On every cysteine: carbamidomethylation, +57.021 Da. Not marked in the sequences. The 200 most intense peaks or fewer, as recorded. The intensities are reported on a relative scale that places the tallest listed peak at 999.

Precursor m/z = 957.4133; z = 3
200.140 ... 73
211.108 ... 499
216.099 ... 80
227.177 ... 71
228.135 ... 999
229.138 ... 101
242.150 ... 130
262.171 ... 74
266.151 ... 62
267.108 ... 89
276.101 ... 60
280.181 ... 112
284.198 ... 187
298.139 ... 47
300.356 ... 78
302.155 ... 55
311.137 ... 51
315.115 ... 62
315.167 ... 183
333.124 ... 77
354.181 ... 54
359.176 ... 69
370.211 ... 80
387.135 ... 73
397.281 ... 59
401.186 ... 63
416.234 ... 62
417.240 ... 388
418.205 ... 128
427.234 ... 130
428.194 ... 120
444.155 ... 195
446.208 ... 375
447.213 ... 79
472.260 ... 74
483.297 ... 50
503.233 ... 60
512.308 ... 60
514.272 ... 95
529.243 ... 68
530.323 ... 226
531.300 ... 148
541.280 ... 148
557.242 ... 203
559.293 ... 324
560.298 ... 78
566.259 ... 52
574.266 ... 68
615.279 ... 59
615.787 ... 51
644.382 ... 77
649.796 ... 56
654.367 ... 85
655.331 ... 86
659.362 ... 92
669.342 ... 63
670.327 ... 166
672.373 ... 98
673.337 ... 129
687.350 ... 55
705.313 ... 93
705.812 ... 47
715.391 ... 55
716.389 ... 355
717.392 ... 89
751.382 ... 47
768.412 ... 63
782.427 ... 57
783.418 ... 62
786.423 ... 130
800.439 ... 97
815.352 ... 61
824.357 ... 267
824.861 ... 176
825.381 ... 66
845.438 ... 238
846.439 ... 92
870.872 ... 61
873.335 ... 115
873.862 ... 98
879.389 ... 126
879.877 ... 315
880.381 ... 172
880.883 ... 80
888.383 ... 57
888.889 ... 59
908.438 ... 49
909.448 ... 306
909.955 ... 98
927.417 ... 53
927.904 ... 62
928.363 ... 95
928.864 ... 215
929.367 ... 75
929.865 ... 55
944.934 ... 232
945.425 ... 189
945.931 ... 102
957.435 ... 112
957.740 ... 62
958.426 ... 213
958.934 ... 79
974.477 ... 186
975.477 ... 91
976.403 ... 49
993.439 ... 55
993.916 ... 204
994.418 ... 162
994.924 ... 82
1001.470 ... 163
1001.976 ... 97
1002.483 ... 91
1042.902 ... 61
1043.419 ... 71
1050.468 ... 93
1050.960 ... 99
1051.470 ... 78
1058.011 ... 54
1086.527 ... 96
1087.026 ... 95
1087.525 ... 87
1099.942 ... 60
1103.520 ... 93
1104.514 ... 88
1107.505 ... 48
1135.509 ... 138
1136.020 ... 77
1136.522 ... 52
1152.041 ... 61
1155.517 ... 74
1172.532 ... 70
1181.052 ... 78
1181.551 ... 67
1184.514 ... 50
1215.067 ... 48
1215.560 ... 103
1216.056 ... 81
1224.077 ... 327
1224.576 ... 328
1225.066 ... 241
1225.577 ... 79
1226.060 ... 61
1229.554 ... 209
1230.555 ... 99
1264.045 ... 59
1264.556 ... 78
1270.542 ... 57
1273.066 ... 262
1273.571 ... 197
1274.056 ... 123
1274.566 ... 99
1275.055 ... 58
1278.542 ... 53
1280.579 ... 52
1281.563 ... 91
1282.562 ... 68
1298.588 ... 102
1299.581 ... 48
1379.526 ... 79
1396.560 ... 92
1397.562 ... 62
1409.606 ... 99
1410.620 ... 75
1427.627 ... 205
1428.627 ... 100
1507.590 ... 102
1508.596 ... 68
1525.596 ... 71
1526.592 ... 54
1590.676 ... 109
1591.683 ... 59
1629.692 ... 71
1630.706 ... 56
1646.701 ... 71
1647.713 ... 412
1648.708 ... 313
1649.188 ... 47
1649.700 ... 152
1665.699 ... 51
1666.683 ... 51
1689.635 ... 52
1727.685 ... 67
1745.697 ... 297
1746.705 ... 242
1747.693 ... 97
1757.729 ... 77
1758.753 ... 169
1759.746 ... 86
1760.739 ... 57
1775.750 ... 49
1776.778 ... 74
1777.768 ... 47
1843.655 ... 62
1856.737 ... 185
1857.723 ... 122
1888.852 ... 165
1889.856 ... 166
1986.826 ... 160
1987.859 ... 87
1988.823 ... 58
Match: VQSGMGLILQGYES[Phospho]GS[Phospho]EEEGEIHEK[Label:2H(4)], 95%
Elemental formula: C114H178[2H]4N30O50P2S
Share of listed intensity explained: 36%
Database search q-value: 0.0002
From protein: Serine/threonine-protein kinase PRP4 homolog (PRP4K, Q13523)
Taxon: Homo sapiens
Precursor neutral mass: 2869.218 Da
Residues the ladder does not order: V1-Q2, G4-M5, G6-L7, L9-Q10, G11-S16, E24-K25
Identified fragments:
228.135	b2
211.108	b2-NH3
417.240	y3
716.389	y6
1745.697	y15-H3PO4
1273.066	y23-H3PO4++
1746.705	y15-H3PO4 13C
845.438	y7
530.323	y4
1229.554	y11-H3PO4
993.916	y17-H3PO4++
1273.571	y23-H3PO4++ 13C
284.198	GLI internal
974.477	y8
315.167	b3
994.418	y17-H3PO4++ 13C
1986.826	y17-H3PO4
1135.509	y20-H3PO4++
786.423	b8
673.337	b7
873.335	y15-H3PO4++
280.181	y2
229.138	b2 13C
1050.960	y18-H3PO4++ 13C
1230.555	y11-H3PO4 13C
1103.520	y9
1050.468	y18-H3PO4++
1396.560	y12-H3PO4
659.362	y5
846.439	y7 13C
975.477	y8 13C
717.392	y6 13C
1104.514	y9 13C
655.331	b7-H2O
994.924	y17-H3PO4++ 13C2
1051.470	y18-H3PO4++ 13C2
333.124	SGMG internal
1136.020	y20-H3PO4++ 13C
262.171	y2-H2O
200.140	a2
1525.596	y13-H3PO4
1172.532	y10-H3PO4
359.176	GMGL internal
768.412	b8-H2O
1843.655	y15
1397.562	y12-H3PO4 13C
1042.902	y17++
276.101	SGM internal
512.308	y4-H2O
503.233	b5
397.281	GLIL internal
615.279	y11-H3PO4++
302.155	MGL internal
1526.592	y13-H3PO4 13C
354.181	b4-H2O
1278.542	y22++
1136.522	y20-H3PO4++ 13C2
1184.514	y20++
298.139	b3-NH3

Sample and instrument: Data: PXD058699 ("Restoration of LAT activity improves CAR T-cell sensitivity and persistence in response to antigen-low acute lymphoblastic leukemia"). Organism: Homo sapiens. Sample details: strain: Jurkat (CD22BBz CAR clone) co-incubated with NALM6; material: cells; time: 15 min co-incubation; extract: phosphopeptides (TiO2 and Fe-NTA enrichment); fraction: high pH fraction 11. The enzyme used for digestion was trypsin. Precursors were fragmented using HCD; instrument: Q Exactive HF-X.